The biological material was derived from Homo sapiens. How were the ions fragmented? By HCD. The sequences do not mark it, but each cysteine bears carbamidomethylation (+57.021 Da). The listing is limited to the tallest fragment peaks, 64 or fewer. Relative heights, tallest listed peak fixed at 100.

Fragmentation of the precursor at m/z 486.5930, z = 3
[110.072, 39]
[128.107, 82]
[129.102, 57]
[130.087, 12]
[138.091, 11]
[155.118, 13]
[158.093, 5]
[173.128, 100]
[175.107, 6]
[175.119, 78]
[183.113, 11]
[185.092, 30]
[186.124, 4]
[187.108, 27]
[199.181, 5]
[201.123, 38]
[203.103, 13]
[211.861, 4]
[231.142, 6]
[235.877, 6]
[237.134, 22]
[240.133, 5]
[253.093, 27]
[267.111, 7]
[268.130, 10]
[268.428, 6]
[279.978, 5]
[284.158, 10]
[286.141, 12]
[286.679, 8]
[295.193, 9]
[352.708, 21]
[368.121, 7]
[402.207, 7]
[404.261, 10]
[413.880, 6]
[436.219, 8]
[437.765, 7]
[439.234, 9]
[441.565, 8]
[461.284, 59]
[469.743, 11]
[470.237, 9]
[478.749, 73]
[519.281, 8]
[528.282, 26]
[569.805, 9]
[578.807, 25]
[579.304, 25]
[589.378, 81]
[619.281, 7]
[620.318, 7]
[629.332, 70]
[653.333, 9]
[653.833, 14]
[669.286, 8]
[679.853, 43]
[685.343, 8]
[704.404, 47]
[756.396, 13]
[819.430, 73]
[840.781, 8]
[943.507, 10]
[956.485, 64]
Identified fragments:
m/z 175.119: y(1)
m/z 404.261: y(3)
m/z 461.284: y(4)
m/z 231.142: y(4)^2
m/z 589.378: y(5)
m/z 295.193: y(5)^2
m/z 704.404: y(6)
m/z 352.708: y(6)^2
m/z 819.430: y(7)
m/z 956.485: y(8)
m/z 478.749: y(8)^2
m/z 528.282: y(9)^2
m/z 578.807: y(10)^2
m/z 629.332: y(11)^2
m/z 679.853: y(12)^2
m/z 201.123: b(2)
m/z 158.093: y(1)-NH3
m/z 286.679: y(5)-NH3^2
m/z 469.743: y(8)-H2O^2
m/z 470.237: y(8)-NH3^2
m/z 519.281: y(9)-H2O^2
m/z 569.805: y(10)-H2O^2
m/z 620.318: y(11)-H2O^2
m/z 183.113: b(2)-H2O
m/z 284.158: b(3)-H2O
m/z 173.128: a(2)
m/z 175.107: int TT-CO
m/z 185.092: int TT-H2O
m/z 186.124: int KG
m/z 203.103: int TT
m/z 237.134: int VH
m/z 253.093: int HD
m/z 368.121: int HDD
m/z 110.072: immonium H
m/z 579.304: y(10)^2 iso1
Likeliest peptide: VTTTVHDDKGTKR 99%
Mods: none; Formula: C60H104N20O22; Theoretical neutral mass: 1456.7634 Da; Backbone bonds with an ion: 11 of 12